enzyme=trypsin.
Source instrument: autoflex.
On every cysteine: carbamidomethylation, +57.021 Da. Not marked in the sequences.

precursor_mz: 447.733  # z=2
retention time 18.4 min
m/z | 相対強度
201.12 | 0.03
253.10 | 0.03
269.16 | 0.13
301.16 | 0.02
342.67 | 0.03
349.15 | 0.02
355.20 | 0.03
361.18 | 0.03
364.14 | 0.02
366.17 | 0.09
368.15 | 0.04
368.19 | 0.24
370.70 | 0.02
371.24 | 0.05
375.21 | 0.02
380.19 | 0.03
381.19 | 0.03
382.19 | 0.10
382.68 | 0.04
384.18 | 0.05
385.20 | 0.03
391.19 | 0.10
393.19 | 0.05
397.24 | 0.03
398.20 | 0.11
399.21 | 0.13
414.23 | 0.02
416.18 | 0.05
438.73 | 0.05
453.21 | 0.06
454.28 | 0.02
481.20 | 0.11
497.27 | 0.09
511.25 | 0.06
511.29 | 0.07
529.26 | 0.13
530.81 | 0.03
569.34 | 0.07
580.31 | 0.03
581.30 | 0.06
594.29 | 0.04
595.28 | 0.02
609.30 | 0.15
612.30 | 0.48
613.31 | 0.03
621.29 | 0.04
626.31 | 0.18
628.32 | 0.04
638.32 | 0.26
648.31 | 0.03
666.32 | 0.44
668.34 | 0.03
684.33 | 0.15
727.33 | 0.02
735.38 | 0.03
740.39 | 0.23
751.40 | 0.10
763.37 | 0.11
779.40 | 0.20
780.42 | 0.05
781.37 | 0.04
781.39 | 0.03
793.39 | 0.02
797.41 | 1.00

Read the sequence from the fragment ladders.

Taking the precursor at m/z 447.733 with its charge of 2+, we get a neutral mass of 893.451 Da.

y-ion series, C-terminus onward, starting at 19.018 (water plus a proton):
y2 269.16: +250.14 = perhaps H + L/I (order unknown)
y3 384.18: +115.02 = D
y4 497.27: +113.09 = L/I
y5 612.30: +115.03 = D
y6 740.39: +128.09 = K
y7 797.41: +57.02 = G
What remains between the final y ion and the whole peptide (MH+)? 97.05 = P

b series, N-terminal end first, starting from the mass of a proton (1.007):
b(n) 398.20: +397.19 = a stretch that the mass alone does not identify
b(n) 511.29: +113.09 = L/I
b(n) 626.31: +115.02 = D
b(n) 763.37: +137.06 = H
How far from the last b ion to MH+ minus water? 113.08 = L/I

Calculated mass 893.461 Da; matched peptide PGKDLDHI. The ladders do not distinguish L from I.

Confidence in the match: 0.99
Ion assignments: 269.16 = y2 | 384.18 = y3 | 497.27 = y4 | 612.30 = y5 | 740.39 = y6 | 370.70 = y6^2 | 797.41 = y7 | 399.21 = y7^2 | 398.20 = b4 | 511.29 = b5 | 626.31 = b6 | 763.37 = b7 | 382.19 = b7^2 | 366.17 = y3-H2O | 594.29 = y5-H2O | 779.40 = y7-H2O | 380.19 = b4-H2O | 735.38 = a7 | 438.73 = precursor-H2O^2 | 481.20 = internal DLDH